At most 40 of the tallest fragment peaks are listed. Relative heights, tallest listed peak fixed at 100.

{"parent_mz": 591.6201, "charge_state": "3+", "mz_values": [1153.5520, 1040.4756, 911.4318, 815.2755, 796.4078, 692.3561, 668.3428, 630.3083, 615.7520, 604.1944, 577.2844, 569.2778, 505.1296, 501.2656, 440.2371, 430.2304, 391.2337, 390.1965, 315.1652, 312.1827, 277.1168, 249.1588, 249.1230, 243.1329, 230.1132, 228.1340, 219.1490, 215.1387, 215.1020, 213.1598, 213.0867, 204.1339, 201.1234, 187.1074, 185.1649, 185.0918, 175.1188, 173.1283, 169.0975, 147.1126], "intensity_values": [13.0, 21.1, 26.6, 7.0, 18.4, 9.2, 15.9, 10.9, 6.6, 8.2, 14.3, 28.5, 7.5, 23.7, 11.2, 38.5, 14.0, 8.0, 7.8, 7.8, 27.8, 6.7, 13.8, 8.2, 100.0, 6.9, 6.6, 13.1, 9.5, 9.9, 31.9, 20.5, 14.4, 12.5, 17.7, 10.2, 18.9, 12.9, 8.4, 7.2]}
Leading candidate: ETIFELEDQVEQHR
Conf.: confident, 99%
Lower-ranked matches: none close
Elemental formula: C76H117N21O28; Calculated mass: 1771.8377 Da; Share of listed intensity explained: 33%; Backbone bonds with an ion: 9 of 13; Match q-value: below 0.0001; Source protein: Cytospin-B (SPECC1, Q5M775); Species: Homo sapiens; Neutral mass: 1771.838 Da; Order not shown by the fragments: E1-E5
Explained peaks: 175.1188 (y1); 312.1827 (y2); 440.2371 (y3); 569.2778 (y4); 668.3428 (y5); 796.4078 (y6); 911.4318 (y7); 1040.4756 (y8); 1153.5520 (y9); 577.2844 (y9²⁺); 390.1965 (y6-NH3²⁺); 213.0867 (b2-H2O)

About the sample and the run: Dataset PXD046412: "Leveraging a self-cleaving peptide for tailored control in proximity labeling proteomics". The sample is from Homo sapiens. Peptides were generated by digestion with trypsin. Acquired on Q Exactive HF. Where isotope peaks gave a fragment's charge, it was converted to its singly charged m/z.